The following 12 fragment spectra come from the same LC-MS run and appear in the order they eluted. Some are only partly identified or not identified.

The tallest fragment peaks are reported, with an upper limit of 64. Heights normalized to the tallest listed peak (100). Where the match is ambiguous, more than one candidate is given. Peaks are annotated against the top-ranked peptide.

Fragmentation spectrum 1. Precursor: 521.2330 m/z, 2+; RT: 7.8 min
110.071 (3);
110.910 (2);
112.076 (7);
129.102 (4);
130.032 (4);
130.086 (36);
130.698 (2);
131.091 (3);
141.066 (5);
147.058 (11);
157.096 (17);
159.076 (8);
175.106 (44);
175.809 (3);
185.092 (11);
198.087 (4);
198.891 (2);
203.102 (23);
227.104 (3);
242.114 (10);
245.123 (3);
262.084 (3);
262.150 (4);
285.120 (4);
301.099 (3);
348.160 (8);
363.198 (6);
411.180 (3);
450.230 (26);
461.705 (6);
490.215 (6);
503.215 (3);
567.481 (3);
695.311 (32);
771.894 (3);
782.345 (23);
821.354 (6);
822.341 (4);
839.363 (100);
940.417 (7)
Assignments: TG-H2O internal 141.07, TG internal 159.08, a2 175.11, b2-H2O 185.09, b2 203.10, b3-H2O 242.11, y2-NH3 245.12, SC[+71.0371] internal 262.08, y2 262.15, y6++ 348.16, y3 363.20, y8-H2O++ 411.18, y4 450.23, y9-H2O++ 461.71, y6 695.31, y7 782.35, y8-H2O 821.35, y8-NH3 822.34, y8 839.36, y9 940.42
Peptide candidates:
  TTGSC[+71.0371]ASTSR: strong
Organism: Homo sapiens

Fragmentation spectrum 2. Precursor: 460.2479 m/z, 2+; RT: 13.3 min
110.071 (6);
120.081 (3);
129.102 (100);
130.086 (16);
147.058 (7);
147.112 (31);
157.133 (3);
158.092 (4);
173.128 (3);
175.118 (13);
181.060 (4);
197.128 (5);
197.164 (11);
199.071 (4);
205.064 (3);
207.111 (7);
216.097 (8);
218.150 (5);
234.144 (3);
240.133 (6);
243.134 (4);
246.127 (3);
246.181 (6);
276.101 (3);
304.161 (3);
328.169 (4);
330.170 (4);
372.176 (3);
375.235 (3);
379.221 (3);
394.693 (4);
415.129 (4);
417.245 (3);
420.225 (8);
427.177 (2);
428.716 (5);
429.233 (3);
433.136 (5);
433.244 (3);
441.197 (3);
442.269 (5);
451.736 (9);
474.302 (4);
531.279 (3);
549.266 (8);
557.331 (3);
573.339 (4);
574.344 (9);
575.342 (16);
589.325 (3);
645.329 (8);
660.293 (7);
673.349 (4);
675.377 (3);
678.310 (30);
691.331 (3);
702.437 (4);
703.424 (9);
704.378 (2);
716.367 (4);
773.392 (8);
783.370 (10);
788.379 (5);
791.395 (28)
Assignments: y1-H2O 129.10, y1-NH3 130.09, y1 147.11, y2 246.18, IEE internal 372.18, EEC[+71.0371]-H2O internal 415.13, y3 420.23, EEC[+71.0371] internal 433.14, precursor-NH3++ 451.74, y4 549.27, y5 678.31, y6 791.40
Peptide candidates:
  KIEEC[+71.0371]VK: strong
Organism: Homo sapiens

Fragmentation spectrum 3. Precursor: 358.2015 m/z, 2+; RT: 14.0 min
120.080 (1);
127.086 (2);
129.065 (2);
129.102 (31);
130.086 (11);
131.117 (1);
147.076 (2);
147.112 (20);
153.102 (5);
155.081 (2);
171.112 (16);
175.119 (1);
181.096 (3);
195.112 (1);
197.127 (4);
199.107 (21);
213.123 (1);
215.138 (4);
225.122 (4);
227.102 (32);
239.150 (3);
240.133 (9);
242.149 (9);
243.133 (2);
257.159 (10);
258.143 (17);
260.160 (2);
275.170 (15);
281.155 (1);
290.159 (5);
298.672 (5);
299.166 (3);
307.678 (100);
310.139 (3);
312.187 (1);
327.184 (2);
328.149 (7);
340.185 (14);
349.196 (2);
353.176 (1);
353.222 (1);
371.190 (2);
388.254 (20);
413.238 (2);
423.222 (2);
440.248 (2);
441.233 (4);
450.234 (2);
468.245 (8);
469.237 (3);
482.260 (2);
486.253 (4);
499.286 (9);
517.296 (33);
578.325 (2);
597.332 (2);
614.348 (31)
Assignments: y1-H2O 129.10, y1-NH3 130.09, y1 147.11, a2 171.11, b2-H2O 181.10, b2 199.11, PAA internal 240.13, a3 242.15, y2-H2O 258.14, y6-H2O++ 298.67, y6-NH3++ 299.17, y6++ 307.68, precursor-H2O++ 349.20, AAVE internal 371.19, b5 440.25, PAAVE internal 468.25, y5-H2O 499.29, y5 517.30, y6 614.35
Peptide candidates:
  TPAAVEK: moderate

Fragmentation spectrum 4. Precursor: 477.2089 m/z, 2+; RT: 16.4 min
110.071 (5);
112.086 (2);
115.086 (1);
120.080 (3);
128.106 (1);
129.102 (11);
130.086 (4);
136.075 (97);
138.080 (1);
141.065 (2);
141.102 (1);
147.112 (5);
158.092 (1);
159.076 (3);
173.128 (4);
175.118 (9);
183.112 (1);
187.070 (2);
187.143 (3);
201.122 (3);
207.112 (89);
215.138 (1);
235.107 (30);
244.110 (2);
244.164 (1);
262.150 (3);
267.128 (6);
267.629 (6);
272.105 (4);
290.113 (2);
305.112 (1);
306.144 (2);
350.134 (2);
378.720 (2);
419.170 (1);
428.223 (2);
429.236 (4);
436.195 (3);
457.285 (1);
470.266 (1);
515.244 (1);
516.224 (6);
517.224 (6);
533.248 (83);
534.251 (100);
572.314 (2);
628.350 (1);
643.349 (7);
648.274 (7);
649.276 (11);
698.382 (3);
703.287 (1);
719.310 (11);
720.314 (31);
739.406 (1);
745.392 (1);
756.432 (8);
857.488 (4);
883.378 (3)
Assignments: imm R-NH3 112.09, imm Y 136.08, y1-NH3 158.09, AD-CO internal 159.08, y1 175.12, AD internal 187.07, a2 207.11, b2 235.11, PC[+71.0371]-CO internal 244.11, y2 262.15, y4++ 267.13, PC[+71.0371] internal 272.11, b3 306.14, YAD internal 350.13, y3-NH3 419.17, y3 436.20, y4-NH3 516.22, y4 533.25, y5 648.27, y6 719.31
Peptide candidates:
  AYADPC[+71.0371]SR: strong
Organism: Homo sapiens

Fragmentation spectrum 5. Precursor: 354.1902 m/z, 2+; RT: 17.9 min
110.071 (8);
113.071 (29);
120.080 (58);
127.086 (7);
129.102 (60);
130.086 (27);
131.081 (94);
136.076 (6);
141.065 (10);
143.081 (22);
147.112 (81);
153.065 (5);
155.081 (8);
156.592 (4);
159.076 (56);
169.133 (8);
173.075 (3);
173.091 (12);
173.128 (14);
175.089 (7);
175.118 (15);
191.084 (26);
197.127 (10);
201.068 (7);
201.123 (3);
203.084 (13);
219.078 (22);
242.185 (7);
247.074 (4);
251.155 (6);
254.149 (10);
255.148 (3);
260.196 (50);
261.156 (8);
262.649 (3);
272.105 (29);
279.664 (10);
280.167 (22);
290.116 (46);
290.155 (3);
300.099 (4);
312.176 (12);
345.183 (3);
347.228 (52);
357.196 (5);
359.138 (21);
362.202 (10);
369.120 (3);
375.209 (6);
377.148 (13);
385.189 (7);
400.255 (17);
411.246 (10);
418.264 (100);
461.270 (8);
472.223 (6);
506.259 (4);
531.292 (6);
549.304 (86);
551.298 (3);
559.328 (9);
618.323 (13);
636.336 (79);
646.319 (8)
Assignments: y1-H2O 129.10, y1-NH3 130.09, a2 131.08, b2-H2O 141.07, y1 147.11, b2 159.08, MA-CO internal 175.09, SM-CO internal 191.08, SM-H2O internal 201.07, y4-NH3++ 201.12, MA internal 203.08, SM internal 219.08, y2-H2O 242.19, y2 260.20, b3-H2O 272.11, b3 290.12, precursor-H2O++ 345.18, y3 347.23, SMAS internal 377.15, y4-H2O 400.26, y4 418.26, y5-H2O 531.29, y5 549.30, y6-H2O 618.32, y6 636.34
Peptide candidates:
  ASMASLK: very strong
Formula: C29H54N8O10S | Intensity explained: 70% | Bond coverage: 6 of 6 | Organism: Homo sapiens

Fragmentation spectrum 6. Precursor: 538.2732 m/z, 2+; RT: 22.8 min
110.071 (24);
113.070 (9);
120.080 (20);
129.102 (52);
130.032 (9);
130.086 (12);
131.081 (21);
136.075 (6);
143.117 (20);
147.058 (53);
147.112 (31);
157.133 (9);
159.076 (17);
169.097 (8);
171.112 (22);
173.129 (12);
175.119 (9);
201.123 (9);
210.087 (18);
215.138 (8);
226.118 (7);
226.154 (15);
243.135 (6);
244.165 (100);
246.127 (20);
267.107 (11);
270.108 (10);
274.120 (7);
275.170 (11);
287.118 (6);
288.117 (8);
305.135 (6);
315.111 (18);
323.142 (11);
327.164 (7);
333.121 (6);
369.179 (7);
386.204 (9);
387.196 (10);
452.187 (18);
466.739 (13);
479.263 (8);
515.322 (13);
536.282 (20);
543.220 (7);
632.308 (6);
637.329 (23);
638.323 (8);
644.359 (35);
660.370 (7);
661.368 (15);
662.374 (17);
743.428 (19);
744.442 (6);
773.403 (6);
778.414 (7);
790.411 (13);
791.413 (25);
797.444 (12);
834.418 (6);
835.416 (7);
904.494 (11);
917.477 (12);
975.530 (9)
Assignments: y1-H2O 129.10, y1-NH3 130.09, a2 131.08, y1 147.11, b2 159.08, y2-H2O 226.15, y2 244.17, EGT-H2O internal 270.11, EGT internal 288.12, b3-H2O 315.11, b3 333.12, y5 515.32, b5-H2O 543.22, y6 644.36, y7 743.43, y8 917.48
Peptide candidates:
  GTC[+71.0371]VEGTIPK: strong
Organism: Homo sapiens

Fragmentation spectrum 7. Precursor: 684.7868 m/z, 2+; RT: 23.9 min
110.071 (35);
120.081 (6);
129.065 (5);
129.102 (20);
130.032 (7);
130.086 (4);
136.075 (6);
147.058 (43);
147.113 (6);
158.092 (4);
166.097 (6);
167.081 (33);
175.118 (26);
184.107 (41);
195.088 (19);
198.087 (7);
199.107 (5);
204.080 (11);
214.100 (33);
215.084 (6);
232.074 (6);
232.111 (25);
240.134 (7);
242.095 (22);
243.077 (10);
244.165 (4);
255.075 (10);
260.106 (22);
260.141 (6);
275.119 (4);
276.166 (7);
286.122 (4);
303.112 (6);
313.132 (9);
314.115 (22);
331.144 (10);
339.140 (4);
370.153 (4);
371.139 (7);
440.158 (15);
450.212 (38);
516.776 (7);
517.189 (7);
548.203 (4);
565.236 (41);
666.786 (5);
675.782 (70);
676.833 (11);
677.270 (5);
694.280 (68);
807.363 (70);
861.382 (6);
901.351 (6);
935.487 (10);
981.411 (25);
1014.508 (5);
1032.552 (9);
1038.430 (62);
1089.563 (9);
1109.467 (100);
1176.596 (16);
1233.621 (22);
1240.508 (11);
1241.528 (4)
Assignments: AG internal 129.07, y1-NH3 158.09, y1 175.12, GC[+71.0371]-CO internal 204.08, GC[+71.0371] internal 232.07, a2 232.11, b2-H2O 242.10, b2-NH3 243.08, b2 260.11, y2 276.17, AGC[+71.0371] internal 303.11, b3-H2O 313.13, b3-NH3 314.12, b3 331.14, b4-H2O 370.15, b4-NH3 371.14, y3 450.21, y4 565.24, precursor-H2O++ 675.78, y5 694.28, y6 807.36, b8-H2O 901.35, y7 981.41, y8 1038.43, y9 1109.47, y10 1240.51
Peptide candidates:
  QMAGC[+71.0371]LEDC[+71.0371]TR: strong
Organism: Homo sapiens

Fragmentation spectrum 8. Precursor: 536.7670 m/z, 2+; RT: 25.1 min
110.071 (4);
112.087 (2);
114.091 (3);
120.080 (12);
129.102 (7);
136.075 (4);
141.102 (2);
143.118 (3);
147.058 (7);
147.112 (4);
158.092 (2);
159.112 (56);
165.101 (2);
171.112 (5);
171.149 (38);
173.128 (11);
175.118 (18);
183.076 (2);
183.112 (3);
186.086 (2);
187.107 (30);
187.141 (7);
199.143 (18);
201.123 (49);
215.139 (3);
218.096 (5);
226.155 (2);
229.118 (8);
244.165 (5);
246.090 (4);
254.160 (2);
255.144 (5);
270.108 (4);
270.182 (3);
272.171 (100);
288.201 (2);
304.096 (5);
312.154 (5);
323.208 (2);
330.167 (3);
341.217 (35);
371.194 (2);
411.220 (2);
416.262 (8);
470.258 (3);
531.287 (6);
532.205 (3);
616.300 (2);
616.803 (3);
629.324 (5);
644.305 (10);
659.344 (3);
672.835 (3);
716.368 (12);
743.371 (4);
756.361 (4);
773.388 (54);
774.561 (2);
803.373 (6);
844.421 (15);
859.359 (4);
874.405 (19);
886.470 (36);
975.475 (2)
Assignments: y1-H2O 129.10, y1 147.11, a2 201.12, y2-H2O 226.16, b2 229.12, y2 244.17, b3-H2O 312.15, y3-H2O 323.21, b3 330.17, y3 341.22, b4-H2O 411.22, y4 470.26, y5 644.31, y6 743.37, y7 844.42
Peptide candidates:
  DITVC[+71.0371]EPPK: weak
  DLTVC[+71.0371]EPPK: weak
The I/L forms fit the peaks equally well.
Likely interfering peptide: SVLGGQDQLR, charge 2, m/z 536.79; its peaks: y1 175.12, b2 187.11, y2 288.20, y3 416.26, y4 531.29, y5 659.34, y6 716.37, y7 773.39, y8 886.47

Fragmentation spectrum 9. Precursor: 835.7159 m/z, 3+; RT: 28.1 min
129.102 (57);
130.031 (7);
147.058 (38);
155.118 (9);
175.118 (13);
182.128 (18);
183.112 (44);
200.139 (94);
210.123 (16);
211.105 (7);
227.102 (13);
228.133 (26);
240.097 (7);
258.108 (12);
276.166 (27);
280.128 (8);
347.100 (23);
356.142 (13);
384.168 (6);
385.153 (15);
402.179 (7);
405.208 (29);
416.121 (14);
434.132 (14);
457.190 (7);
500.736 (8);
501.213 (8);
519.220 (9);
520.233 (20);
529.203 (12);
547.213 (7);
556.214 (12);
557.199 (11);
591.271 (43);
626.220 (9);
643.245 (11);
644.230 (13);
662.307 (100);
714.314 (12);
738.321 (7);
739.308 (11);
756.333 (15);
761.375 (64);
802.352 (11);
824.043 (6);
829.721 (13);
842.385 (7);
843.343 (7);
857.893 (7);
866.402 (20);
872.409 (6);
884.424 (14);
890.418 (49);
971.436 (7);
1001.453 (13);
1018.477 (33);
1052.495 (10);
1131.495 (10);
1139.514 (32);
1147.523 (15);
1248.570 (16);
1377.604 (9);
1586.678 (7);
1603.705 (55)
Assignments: y1 175.12, a2 200.14, b2-H2O 210.12, b2-NH3 211.11, PE internal 227.10, b2 228.13, EQ-H2O internal 240.10, EQ internal 258.11, y2 276.17, C[+71.0371]GD internal 347.10, PEE internal 356.14, b3-H2O 384.17, b3-NH3 385.15, b3 402.18, y3 405.21, C[+71.0371]GDS internal 434.13, PEET internal 457.19, y9-H2O++ 500.74, y4 520.23, b5-H2O 556.21, b5-NH3 557.20, y5 591.27, b6-H2O 643.25, b6-NH3 644.23, y6 662.31, b7-H2O 756.33, y7 761.38, y14++ 802.35, y15-NH3++ 857.89, y15++ 866.40, y8-H2O 872.41, b8-H2O 884.42, y8 890.42, y9-NH3 1001.45, y9 1018.48, y20++ 1139.51, y10 1147.52, y11 1248.57, y12 1377.60, y14-NH3 1586.68, y14 1603.71
Peptide candidates:
  QVC[+71.0371]GDSIKPEETEQEVAADETR: strong
Organism: Homo sapiens

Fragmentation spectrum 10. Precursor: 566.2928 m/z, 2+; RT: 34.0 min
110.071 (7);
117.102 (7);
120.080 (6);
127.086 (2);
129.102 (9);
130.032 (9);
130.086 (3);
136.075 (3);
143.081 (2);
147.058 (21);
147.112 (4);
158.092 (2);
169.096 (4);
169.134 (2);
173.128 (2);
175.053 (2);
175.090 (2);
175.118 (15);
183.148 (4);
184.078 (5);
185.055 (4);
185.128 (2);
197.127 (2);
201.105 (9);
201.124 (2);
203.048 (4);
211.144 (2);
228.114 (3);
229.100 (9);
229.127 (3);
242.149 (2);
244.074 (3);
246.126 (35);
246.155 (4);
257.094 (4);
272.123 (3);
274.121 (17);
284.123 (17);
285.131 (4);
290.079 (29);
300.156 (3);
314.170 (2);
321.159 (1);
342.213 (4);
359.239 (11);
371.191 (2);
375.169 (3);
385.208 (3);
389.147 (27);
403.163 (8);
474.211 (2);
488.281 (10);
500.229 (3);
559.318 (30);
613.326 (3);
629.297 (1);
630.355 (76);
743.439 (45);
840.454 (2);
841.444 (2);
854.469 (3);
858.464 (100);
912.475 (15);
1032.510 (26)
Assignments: AA internal 143.08, y1-NH3 158.09, y1 175.12, IA internal 185.13, y2-NH3 229.13, a2 246.13, y2 246.16, AAE internal 272.12, b2 274.12, C[+71.0371]D internal 290.08, DIA internal 300.16, AEL internal 314.17, y3-NH3 342.21, y3 359.24, DIAA internal 371.19, IAAE internal 385.21, b3 389.15, C[+71.0371]DI internal 403.16, y4 488.28, y5 559.32, y6-NH3 613.33, y6 630.36, y7 743.44, y8-H2O 840.45, y8-NH3 841.44, y8 858.46, y9 1032.51
Peptide candidates:
  VC[+71.0371]DIAAELAR: strong
Organism: Homo sapiens

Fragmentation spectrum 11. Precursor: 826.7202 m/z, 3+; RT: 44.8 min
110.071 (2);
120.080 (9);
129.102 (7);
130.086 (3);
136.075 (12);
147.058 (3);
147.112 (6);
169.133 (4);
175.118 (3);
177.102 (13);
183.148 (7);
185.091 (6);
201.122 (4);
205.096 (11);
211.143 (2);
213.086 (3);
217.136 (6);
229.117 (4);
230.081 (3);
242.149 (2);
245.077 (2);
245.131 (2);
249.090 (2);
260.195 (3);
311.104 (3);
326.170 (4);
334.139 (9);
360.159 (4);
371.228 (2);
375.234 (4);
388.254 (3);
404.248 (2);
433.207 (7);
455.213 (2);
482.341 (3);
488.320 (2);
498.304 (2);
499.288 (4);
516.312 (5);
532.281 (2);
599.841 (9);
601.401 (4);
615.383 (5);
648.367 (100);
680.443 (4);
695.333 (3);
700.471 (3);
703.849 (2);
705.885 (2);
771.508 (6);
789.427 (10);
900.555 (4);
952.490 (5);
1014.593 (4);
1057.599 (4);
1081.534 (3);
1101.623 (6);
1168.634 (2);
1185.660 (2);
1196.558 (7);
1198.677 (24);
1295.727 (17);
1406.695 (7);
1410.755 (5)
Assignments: imm F 120.08, y1-H2O 129.10, y1-NH3 130.09, imm Y 136.08, y1 147.11, a2 177.10, b2 205.10, y2 260.20, PID internal 326.17, b3 334.14, y3-NH3 371.23, y3 388.25, b4 433.21, EPID internal 455.21, y4-H2O 498.30, y4-NH3 499.29, y4 516.31, b5 532.28, y5 615.38, b6 695.33, y11++ 703.85, y6 789.43, y7 952.49, y8 1081.53, y9 1196.56, y11 1406.70
Peptide candidates:
  GFEVVYM[+15.9949]TEPIDEYC[+71.0371]VQQLK: strong

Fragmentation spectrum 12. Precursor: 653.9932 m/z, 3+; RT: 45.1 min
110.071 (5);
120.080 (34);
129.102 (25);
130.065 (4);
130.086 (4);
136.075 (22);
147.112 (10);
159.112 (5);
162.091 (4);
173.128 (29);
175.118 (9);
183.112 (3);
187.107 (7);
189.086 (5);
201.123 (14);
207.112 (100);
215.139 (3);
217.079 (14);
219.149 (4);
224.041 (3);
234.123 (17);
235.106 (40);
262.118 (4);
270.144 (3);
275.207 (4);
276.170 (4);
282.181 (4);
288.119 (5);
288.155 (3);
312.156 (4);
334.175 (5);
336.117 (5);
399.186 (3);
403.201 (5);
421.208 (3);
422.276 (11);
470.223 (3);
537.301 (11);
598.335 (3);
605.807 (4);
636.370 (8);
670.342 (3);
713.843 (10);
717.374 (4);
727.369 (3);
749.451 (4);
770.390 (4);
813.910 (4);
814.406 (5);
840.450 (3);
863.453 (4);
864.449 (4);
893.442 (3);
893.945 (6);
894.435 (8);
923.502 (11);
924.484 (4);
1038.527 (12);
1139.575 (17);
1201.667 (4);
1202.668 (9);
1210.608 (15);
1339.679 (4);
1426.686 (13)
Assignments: imm F 120.08, y1-H2O 129.10, y1-NH3 130.09, y1 147.11, VS-CO internal 159.11, SI-CO internal 173.13, SI-H2O internal 183.11, VS internal 187.11, SE-CO internal 189.09, SI internal 201.12, a2 207.11, SE internal 217.08, b2 235.11, SIS-H2O internal 270.14, y2 275.21, FK internal 276.17, SEA internal 288.12, SIS internal 288.16, b3 334.18, b4-H2O 403.20, b4 421.21, y3 422.28, y4 537.30, y10++ 605.81, y5 636.37, y12++ 713.84, y6 749.45, y13++ 770.39, y14++ 813.91, y14++ 13C 814.41, y7 923.50, y8 1038.53, y9 1139.58, y10 1210.61, y12 1426.69
Peptide candidates:
  SFVSISEATDC[+71.0371]LVDFKK: strong
Organism: Homo sapiens

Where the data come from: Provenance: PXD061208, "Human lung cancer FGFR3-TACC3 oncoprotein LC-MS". The sample under study is from Homo sapiens. Proteins were cut into peptides with trypsin. Instrument and fragmentation method: Orbitrap Exploris 480, HCD.